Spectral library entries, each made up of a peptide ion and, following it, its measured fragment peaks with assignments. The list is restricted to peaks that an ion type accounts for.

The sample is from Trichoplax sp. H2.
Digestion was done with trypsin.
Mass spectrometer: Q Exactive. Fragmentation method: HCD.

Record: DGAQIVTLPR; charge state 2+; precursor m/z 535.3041
```text
(74.060 : 54) immonium T
(84.045 : 115) immonium Q-NH3
(86.097 : 999) immonium L/I
(88.040 : 45) a1
(101.071 : 145) immonium Q
(129.066 : 23) internal GA
(145.060 : 22) a2
(173.056 : 217) b2
(173.128 : 37) internal VT-CO
(175.119 : 133) y1
(183.112 : 39) internal VT-H2O
(197.128 : 22) internal TL-H2O
(200.103 : 67) internal AQ
(201.123 : 92) internal VT
(215.138 : 48) internal TL
(216.097 : 37) a3
(226.081 : 58) b3-H2O
(244.092 : 188) b3
(255.145 : 97) y2-NH3
(272.170 : 119) y2
(372.152 : 114) b4
(385.255 : 62) y3
(404.754 : 63) y7-H2O++
(485.237 : 40) b5
(486.301 : 202) y4
(585.371 : 412) y5
(698.454 : 215) y6
(826.506 : 23) y7
```
Certainty: firm, 99%

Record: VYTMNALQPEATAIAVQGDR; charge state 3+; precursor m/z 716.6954
```text
(101.071 : 396) immonium Q
(102.055 : 161) immonium E
(136.076 : 999) immonium Y
(175.119 : 701) y1
(235.143 : 376) a2
(263.137 : 268) b2
(298.139 : 272) internal PEA
(347.166 : 310) y3
(475.223 : 311) y4
(574.296 : 454) y5
(645.334 : 780) y6
(680.309 : 286) b6
(758.417 : 619) y7
(829.450 : 321) y8
(904.428 : 107) b8-NH3
(921.446 : 534) b8
(1001.521 : 230) y10
(1227.625 : 326) y12
```
Certainty: firm, 99%

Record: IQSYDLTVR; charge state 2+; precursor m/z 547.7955
```text
(84.045 : 51) immonium Q-NH3
(86.097 : 999) immonium L/I
(88.040 : 45) immonium D
(101.071 : 53) immonium Q
(136.076 : 40) immonium Y
(175.119 : 108) y1
(183.113 : 22) internal TV-H2O
(201.124 : 74) internal TV
(225.123 : 77) b2-NH3
(229.117 : 14) internal DL
(242.149 : 313) b2
(329.185 : 12) b3
(375.233 : 21) y3
(482.247 : 44) y8-H2O++
(488.316 : 64) y4
(603.343 : 46) y5
(766.406 : 41) y6
(853.438 : 244) y7
(964.472 : 23) y8-NH3
(981.490 : 14) y8
```
Certainty: firm, 99%

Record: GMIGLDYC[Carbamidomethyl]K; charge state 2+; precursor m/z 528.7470
```text
(84.081 : 129) immonium K-NH3
(86.097 : 999) immonium L/I
(88.040 : 34) immonium D
(104.053 : 30) immonium M
(129.103 : 151) y1-H2O
(130.086 : 87) y1-NH3
(133.043 : 31) immonium C(cam)
(136.076 : 231) immonium Y
(143.118 : 30) internal IG-CO
(147.113 : 120) y1
(161.074 : 114) a2
(171.113 : 50) internal IG
(189.070 : 109) b2
(286.139 : 30) internal GLD
(307.144 : 73) y2
(470.206 : 43) y3
(585.233 : 57) y4
(698.316 : 38) y5
(755.339 : 202) y6
(868.419 : 42) y7
```
Certainty: firm, 99%

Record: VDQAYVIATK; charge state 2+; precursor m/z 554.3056
```text
(84.045 : 470) immonium Q-NH3
(84.081 : 165) immonium K-NH3
(86.097 : 253) immonium L/I
(88.040 : 42) immonium D
(101.071 : 999) immonium Q
(129.102 : 167) y1-H2O
(130.086 : 63) y1-NH3
(136.075 : 252) immonium Y
(147.112 : 320) y1
(155.081 : 40) internal AT-H2O
(172.107 : 67) internal QA-CO
(173.092 : 41) internal AT
(187.107 : 546) a2
(200.103 : 77) internal QA
(215.102 : 646) b2
(235.107 : 67) internal AY
(235.143 : 51) internal YV-CO
(244.093 : 355) internal DQ
(248.160 : 410) y2
(263.137 : 140) internal YV
(301.185 : 86) y3-H2O
(315.129 : 149) internal DQA
(319.197 : 676) y3
(334.175 : 149) internal AYV
(343.159 : 397) b3
(414.197 : 59) b4
(432.280 : 532) y4
(438.252 : 493) y8-H2O++
(447.259 : 83) y8++
(531.349 : 420) y5
(577.258 : 60) b5
(694.412 : 771) y6
(765.450 : 661) y7
(876.479 : 88) y8-NH3
(893.505 : 287) y8
(1008.526 : 255) y9
```
Certainty: firm, 99%